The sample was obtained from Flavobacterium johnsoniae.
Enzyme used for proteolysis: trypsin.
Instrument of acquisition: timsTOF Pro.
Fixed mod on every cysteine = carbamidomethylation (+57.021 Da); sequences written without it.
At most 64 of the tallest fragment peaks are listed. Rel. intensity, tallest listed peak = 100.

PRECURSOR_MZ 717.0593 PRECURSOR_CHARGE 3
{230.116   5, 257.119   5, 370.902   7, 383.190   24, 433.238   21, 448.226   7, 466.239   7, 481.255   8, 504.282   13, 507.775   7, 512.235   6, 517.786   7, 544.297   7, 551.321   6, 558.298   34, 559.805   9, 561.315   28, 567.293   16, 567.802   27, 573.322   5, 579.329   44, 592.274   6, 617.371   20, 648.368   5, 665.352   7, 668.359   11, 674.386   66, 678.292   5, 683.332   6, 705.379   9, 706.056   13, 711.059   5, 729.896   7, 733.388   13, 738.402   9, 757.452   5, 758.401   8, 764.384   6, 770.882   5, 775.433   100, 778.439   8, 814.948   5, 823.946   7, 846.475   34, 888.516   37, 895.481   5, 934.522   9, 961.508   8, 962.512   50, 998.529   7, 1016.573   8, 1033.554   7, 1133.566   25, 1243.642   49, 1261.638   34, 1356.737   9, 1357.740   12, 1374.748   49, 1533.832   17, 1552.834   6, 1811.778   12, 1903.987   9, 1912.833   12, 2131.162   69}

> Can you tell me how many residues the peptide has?
22 residues in total.

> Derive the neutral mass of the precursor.
The calculation (m/z − 1.00728) × 3 returns 2148.156 Da.

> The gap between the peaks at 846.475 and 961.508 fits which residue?
A difference of 115.033 is observed; it matches aspartate (D), residue mass 115.027.

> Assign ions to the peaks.
y4 433.238, y5 504.282, y6 617.371, y7 674.386, y8 775.433, y9 888.516, y10 1016.573, b5 466.239, b6 579.329, b8 733.388, b9 846.475, b10 961.508, b10++ 481.255, b12++ 567.293, b13 1261.638, b14 1374.748, b15++ 738.402, y8-NH3 758.401, y16-H2O 1552.834, b5-H2O 448.226, b6-H2O 561.315, b11-H2O++ 507.775, b12-H2O++ 558.298, b13-H2O 1243.642, b14-H2O 1356.737, b15-NH3++ 729.896, b17-NH3++ 814.948, parent-H2O+++ 711.059, PGID internal 383.190, b14-H2O M+1 1357.740

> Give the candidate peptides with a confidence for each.
GAHVTLPGIDATQLTGLAGQTK - near certain

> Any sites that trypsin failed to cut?
No missed sites.

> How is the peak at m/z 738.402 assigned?
The annotation at m/z 738.402 is b15++, which stands for the first 15 residues (GAHVTLPGIDATQLT), charge 2+.

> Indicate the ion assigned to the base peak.
m/z 775.433 is due to y8, that is, the last 8 residues (TGLAGQTK), charge 1+.

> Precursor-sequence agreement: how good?
Theoretical m/z 717.0586; mass error +1.0 ppm.